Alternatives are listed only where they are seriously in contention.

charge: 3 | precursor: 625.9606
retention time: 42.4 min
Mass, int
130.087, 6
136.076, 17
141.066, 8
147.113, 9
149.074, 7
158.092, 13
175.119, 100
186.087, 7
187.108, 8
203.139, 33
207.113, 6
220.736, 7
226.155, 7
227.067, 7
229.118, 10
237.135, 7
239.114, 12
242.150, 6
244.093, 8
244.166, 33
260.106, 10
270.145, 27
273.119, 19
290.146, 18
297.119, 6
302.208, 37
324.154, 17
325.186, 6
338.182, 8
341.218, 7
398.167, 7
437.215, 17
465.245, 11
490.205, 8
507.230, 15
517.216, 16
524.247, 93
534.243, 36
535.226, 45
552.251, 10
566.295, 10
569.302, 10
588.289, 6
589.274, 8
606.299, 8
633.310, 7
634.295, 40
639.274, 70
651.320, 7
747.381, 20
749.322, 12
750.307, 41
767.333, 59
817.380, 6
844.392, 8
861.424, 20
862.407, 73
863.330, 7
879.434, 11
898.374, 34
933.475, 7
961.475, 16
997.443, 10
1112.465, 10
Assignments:
175.119	y1 +R
290.146	y2 +D
437.215	y3 +F
524.247	y4 +S
639.274	y5 +D
767.333	y6 +Q
898.374	y7 +M
997.443	y8 +V
1112.465	y9 +D
186.087	b1 +[+57.0215]-Q
552.251	b4 +QTH
651.320	b5 +V
879.434	b7 +LD
273.119	y2-NH3
749.322	y6-H2O
750.307	y6-NH3
297.119	b2-NH3
398.167	b3-NH3
534.243	b4-H2O
535.226	b4-NH3
633.310	b5-H2O
634.295	b5-NH3
747.381	b6-NH3
861.424	b7-H2O
862.407	b7-NH3
961.475	b8-NH3
158.092	a1
229.118	int LD
237.135	int HV
239.114	int TH
244.093	int QD
260.106	int MQ
338.182	int THV
465.245	int HVLD
Rank 1: [+57.0215]-QQTHVLDVMQDSFDR - 0.50 or QQTH[+57.0215]VLDVMQDSFDR - 0.05
The peaks do not settle the modification site.

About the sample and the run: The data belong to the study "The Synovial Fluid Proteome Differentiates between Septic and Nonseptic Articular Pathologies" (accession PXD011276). The biological material was derived from Equus caballus. Sample details: material: synovial fluid; health: healthy; collection: post mortem, abattoir; extract: ProteoMiner low-abundance protein enrichment, on-bead tryptic digest. Digestion of the proteins employed trypsin. MS instrument: Q Exactive.